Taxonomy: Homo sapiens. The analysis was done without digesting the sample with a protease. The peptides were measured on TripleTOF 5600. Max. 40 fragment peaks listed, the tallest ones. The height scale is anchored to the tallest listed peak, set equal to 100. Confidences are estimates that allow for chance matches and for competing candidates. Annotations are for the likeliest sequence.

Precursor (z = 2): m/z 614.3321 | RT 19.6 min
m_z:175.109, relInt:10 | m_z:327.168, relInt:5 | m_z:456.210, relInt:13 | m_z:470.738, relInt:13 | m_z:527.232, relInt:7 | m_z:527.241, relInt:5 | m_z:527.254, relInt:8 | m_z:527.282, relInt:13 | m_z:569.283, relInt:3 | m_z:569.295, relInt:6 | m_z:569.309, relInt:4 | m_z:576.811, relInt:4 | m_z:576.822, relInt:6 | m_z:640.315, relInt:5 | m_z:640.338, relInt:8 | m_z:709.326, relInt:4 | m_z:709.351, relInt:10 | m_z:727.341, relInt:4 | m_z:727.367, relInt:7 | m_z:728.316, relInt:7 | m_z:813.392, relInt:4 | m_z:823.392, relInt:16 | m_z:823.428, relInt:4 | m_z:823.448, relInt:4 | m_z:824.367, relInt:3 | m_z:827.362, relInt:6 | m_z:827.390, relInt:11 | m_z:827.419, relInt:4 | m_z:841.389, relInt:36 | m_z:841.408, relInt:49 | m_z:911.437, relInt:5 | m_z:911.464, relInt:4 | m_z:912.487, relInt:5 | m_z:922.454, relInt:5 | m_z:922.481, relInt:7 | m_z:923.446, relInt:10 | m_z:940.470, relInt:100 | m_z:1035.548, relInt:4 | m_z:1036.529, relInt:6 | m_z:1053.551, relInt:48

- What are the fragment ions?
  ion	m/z
y2	175.11
int. PTGA	327.17
int. PTGAE	456.21
b6	569.30
b7	640.34
b8-H2O	709.35
b8	727.37
b9-H2O	823.39
b9-NH3	824.37
b9	841.41
a10	912.49
b10-H2O	922.45
b10-NH3	923.45
b10	940.47
b11-H2O	1035.55
b11-NH3	1036.53
b11	1053.55

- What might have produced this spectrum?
  IPTGAEASNVLVG, probability 95%